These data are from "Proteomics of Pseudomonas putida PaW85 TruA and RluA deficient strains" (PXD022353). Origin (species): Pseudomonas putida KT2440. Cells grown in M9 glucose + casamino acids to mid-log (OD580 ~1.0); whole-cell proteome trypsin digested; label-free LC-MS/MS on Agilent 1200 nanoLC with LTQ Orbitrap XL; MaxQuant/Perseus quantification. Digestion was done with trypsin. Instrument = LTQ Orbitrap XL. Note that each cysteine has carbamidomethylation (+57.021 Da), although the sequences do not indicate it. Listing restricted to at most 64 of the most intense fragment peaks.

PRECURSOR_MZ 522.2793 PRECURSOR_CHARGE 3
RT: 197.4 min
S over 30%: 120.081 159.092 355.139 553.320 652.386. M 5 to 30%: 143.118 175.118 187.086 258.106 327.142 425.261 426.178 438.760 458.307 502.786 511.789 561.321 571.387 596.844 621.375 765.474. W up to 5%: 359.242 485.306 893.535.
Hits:
* EGWAVEQLVQHLR: high
PTMs: none
Monoisotopic mass: 1563.8158 Da
Mass error: +0.2 ppm
Share of listed intensity explained: 76%
Bonds covered: 9 of 12
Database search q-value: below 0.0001
Species: Pseudomonas putida
Residues whose order the peaks leave open: E1-W3, H11-L12
Peak labels: 159.092 imm(W) | 355.139 b3-H2O+ | 652.386 y5+ | 553.320 y4+ | 175.118 y1+ | 502.786 y8-H2O++ | 765.474 y6+ | 425.261 y3+ | 426.178 b4-H2O+ | 596.844 y10++ | 511.789 y8++ | 561.321 y9++ | 438.760 y7-NH3++ | 258.106 int. EQ | 893.535 y7+